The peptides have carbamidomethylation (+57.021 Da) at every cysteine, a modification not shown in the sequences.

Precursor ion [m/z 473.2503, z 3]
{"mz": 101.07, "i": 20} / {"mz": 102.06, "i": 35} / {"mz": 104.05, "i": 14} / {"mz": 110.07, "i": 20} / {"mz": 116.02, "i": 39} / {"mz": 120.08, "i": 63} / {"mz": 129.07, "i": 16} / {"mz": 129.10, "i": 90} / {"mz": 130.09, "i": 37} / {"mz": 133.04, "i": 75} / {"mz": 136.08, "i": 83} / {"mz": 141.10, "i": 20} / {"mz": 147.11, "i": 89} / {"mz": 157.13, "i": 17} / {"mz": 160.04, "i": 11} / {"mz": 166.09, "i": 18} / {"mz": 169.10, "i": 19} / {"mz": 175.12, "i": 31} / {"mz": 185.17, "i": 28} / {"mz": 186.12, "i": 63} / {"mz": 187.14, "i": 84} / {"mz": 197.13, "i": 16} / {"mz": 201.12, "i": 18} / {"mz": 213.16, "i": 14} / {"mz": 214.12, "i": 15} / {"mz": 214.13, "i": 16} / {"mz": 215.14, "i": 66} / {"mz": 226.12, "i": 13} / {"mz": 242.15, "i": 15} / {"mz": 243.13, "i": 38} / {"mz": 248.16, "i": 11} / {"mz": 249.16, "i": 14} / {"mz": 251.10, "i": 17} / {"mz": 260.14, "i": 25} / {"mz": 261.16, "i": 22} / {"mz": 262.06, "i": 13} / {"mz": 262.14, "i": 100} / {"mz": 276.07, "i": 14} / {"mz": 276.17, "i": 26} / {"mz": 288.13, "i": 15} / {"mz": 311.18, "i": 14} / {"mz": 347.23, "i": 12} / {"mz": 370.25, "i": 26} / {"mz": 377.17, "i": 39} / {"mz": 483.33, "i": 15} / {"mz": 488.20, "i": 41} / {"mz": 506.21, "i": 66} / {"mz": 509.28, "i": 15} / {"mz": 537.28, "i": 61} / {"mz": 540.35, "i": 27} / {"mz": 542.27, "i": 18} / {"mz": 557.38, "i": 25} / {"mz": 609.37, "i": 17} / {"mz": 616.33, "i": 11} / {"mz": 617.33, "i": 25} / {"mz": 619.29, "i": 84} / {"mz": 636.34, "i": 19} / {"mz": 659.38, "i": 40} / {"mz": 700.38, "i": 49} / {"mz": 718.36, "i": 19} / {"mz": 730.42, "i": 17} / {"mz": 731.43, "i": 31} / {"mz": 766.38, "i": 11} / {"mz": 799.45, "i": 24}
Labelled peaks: 147.11 -> y1 +K | 262.14 -> y2 +D | 377.17 -> y3 +D | 506.21 -> y4 +E | 619.29 -> y5 +I | 718.36 -> y6 +V | 370.25 -> b3 +KLQ | 483.33 -> b4 +I | 540.35 -> b5 +G | 700.38 -> b6 +C | 799.45 -> b7 +V | 129.10 -> y1-H2O | 130.09 -> y1-NH3 | 488.20 -> y4-H2O | 101.07 -> imm. Q | 102.06 -> imm. E | 133.04 -> imm. C(cam)
Best match: KLQIGCVIEDDK
Conf.: almost certain, 99%
Modified residues: only the fixed ones
Molecular formula: C60H104N16O21S
Intensity explained: 41%
Backbone bonds with an ion: 9 of 11
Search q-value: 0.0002
Residues the ladder does not order: K1-Q3

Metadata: The protein sample was treated with trypsin for digestion. Which instrument? Q Exactive.